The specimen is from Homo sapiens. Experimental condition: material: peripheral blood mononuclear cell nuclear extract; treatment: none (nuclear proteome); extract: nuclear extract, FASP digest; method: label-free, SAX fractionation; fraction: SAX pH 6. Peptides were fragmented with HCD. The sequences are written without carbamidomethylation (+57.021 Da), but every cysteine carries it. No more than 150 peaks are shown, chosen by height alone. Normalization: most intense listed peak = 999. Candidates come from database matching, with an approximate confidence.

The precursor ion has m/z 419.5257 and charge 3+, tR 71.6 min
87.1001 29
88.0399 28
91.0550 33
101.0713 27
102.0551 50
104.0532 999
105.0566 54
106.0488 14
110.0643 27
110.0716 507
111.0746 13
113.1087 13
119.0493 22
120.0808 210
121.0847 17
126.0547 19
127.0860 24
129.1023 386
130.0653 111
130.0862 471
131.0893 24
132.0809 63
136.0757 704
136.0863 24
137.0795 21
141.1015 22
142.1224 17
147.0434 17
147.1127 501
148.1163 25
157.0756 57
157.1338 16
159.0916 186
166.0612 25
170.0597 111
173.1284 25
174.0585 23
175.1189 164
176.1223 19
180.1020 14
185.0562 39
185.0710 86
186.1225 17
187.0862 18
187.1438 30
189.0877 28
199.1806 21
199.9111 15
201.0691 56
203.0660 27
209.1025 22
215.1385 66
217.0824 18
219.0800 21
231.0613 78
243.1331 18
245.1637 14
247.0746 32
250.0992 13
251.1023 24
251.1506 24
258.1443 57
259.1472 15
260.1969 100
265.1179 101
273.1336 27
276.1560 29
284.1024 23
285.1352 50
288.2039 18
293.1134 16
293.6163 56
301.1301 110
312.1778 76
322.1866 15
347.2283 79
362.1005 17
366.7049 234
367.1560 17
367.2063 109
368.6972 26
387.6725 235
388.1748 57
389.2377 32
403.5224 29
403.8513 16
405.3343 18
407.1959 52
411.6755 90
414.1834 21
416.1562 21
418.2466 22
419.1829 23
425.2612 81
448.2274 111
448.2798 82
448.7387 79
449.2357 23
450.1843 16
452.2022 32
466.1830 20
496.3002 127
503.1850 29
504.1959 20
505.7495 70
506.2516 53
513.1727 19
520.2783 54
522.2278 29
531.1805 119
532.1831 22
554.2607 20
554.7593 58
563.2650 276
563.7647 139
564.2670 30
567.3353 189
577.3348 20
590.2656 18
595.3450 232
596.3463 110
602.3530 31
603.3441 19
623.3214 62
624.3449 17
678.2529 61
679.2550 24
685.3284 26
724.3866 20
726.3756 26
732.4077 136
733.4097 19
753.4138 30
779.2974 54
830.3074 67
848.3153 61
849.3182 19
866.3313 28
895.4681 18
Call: MDDYHFTSIK
Confidence: 99%
Modified residues: none
Formula: C56H81N13O18S
Monoisotopic mass: 1255.5543 Da
Matched intensity: 60%
Species: Homo sapiens
Observed mass: 1255.555 Da
Peaks accounted for: imm D at 88.0399, imm M at 104.0532, imm M isotope at 105.0566, imm H at 110.0716, imm H isotope at 111.0746, imm F at 120.0808, imm F isotope at 121.0847, y1-H2O at 129.1023, y1-NH3 at 130.0862, y1-NH3 isotope at 131.0893, imm Y at 136.0757, imm Y isotope at 137.0795, y1 at 147.1127, y1 isotope at 148.1163, int(TS) at 189.0877, int(DD-CO) at 203.0660, a2 at 219.0800, int(DD) at 231.0613, b2 at 247.0746, y2 at 260.1969, int(YH-CO) at 273.1336, int(HF) at 285.1352, int(YH) at 301.1301, y3 at 347.2283, b3 at 362.1005, y6++ at 366.7049, y6++ isotope at 367.2063, int(DYH) at 416.1562, y4 at 448.2798, y8++ at 505.7495, y8++ isotope at 506.2516, int(DDYH) at 531.1805, int(DDYH) isotope at 532.1831, y9-H2O++ at 554.2607, y9++ at 563.2650, y9++ isotope at 563.7647, y9++ 2nd isotope at 564.2670, y5-H2O at 577.3348, y5 at 595.3450, y5 isotope at 596.3463, y6 at 732.4077, y6 isotope at 733.4097, y7 at 895.4681